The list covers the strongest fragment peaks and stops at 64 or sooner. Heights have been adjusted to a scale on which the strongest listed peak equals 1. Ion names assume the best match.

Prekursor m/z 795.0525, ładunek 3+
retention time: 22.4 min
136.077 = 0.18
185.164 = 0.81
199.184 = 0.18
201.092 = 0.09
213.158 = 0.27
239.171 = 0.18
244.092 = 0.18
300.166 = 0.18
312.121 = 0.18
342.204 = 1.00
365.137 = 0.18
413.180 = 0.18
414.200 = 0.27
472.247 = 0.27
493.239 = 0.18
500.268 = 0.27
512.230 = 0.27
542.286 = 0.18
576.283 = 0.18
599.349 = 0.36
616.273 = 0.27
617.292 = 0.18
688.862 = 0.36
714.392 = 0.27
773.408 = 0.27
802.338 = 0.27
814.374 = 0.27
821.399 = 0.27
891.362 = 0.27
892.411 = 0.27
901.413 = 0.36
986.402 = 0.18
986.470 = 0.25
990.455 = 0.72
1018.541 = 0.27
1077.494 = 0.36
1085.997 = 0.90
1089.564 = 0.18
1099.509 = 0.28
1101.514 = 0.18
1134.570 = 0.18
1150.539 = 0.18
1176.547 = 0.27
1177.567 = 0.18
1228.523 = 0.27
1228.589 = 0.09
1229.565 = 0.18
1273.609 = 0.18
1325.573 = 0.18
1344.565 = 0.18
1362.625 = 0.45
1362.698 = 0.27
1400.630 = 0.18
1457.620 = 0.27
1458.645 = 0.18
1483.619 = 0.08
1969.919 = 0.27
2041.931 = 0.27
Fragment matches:
y6	773.408
y8^2 +PD	493.239
y9 +N	1099.509
y12 +NDE	1457.620
y18	2041.931
y19^2 +E	1085.997
b2 +LV	213.158
b3 +E	342.204
b5 +AE	542.286
y11-H2O	1325.573
y19-NH3^2	1077.494
a2	185.164
LAND internal	414.200
Top hit: LVEAETVLANDENPDFDNHLK
Probability correct: 0.90
Modifications: none | Theoretical neutral mass: 2382.1339 Da | Precursor mass error: +0.7 ppm

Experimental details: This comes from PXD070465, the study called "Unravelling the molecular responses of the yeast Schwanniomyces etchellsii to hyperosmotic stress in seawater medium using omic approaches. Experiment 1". Conditions of this sample: organism: Schwanniomyces etchellsii; strain: CECT 11406; material: yeast cells. The digesting enzyme was trypsin. The peptides were measured on TripleTOF 6600+.